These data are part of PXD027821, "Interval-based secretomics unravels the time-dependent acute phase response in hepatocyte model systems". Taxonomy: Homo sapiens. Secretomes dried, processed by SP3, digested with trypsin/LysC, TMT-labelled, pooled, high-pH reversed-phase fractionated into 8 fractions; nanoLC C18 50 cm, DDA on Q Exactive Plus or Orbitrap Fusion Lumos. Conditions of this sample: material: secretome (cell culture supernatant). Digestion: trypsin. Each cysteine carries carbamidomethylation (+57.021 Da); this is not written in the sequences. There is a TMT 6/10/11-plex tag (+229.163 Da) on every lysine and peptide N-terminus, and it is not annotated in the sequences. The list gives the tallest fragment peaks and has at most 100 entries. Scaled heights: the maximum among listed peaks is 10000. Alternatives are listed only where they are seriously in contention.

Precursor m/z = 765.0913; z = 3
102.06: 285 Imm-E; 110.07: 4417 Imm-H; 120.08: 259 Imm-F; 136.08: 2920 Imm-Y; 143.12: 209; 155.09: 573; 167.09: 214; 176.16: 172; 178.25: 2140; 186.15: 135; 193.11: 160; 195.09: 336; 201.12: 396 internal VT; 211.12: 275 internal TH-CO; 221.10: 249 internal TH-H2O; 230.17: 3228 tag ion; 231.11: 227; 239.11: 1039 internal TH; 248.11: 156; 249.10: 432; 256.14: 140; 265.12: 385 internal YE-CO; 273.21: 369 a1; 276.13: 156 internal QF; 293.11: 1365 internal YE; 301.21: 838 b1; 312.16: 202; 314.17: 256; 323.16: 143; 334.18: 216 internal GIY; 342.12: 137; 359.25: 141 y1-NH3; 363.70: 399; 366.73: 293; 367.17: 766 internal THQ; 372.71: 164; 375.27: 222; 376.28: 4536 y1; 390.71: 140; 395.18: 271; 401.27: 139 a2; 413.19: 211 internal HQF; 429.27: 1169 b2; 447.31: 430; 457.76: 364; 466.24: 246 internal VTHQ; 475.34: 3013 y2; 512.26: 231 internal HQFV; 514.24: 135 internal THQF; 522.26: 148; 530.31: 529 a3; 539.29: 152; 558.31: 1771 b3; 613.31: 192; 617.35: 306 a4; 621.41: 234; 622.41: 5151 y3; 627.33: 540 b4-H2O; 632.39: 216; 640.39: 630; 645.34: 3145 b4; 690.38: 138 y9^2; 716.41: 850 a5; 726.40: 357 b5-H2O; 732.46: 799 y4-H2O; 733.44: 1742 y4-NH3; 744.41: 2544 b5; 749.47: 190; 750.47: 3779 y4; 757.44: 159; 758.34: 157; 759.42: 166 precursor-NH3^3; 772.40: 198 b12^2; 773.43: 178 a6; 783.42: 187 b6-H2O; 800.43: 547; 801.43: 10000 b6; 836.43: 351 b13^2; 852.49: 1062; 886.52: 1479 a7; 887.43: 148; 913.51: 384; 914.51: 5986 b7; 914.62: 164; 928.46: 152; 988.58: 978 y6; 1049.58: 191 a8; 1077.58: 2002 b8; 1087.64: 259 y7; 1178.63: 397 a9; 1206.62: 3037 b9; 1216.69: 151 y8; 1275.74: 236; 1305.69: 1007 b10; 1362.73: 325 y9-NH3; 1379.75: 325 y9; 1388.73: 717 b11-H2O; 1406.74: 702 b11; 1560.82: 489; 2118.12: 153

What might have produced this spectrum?
- AQESVGIYEVTHQFVK, 99%